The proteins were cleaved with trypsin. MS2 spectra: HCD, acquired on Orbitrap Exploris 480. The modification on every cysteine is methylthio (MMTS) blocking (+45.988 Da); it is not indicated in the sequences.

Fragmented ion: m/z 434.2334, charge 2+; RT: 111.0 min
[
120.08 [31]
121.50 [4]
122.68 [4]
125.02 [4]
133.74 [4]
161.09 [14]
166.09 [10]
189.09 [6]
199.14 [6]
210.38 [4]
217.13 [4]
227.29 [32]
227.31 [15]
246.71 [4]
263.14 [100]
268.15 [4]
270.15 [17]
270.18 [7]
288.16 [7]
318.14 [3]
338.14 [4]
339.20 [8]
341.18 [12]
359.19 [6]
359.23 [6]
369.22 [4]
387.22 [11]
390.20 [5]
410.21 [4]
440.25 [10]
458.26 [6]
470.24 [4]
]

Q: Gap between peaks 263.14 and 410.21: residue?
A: Delta = 147.07; match: phenylalanine (F) (residue mass 147.07).

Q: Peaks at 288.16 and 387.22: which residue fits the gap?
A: A gap of 99.06 fits valine (V), residue mass 99.07.

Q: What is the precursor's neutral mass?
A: 866.452 Da; that is (m/z − 1.00728) times 2.

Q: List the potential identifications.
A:
  TSVVAFPF	0.99

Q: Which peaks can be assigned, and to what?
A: y2+ (263.14), imm(F) (120.08), b3-H2O+ (270.15), a2+ (161.09), b4+ (387.22), b5-H2O+ (440.25), y1+ (166.09), internal VVA (270.18), b3+ (288.16), internal VV (199.14), b2+ (189.09), b5+ (458.26), a4+ (359.23), y3+ (410.21), b4-H2O+ (369.22)

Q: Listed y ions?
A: y1, y2 and y3.